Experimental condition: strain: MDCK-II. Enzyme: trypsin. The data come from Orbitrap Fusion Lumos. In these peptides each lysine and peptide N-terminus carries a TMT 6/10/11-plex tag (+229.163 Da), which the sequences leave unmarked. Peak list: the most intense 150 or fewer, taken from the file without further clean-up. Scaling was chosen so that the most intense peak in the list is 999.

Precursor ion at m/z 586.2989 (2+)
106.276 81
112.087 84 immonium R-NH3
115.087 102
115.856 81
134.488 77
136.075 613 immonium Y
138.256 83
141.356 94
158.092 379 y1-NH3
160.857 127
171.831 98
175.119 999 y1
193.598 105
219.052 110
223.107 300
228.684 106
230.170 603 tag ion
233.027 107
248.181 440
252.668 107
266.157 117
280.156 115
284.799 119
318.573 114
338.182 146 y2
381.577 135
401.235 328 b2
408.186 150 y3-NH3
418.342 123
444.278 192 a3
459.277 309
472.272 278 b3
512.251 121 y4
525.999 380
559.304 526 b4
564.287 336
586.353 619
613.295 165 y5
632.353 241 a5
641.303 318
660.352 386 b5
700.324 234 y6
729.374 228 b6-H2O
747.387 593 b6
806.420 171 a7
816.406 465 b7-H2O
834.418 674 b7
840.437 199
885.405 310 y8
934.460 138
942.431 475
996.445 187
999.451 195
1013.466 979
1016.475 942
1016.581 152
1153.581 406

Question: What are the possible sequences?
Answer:
1. GNASTSSYR (0.99)

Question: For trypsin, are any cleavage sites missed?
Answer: There are none.

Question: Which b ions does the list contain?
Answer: b2, b3, b4, b5, b6 and b7.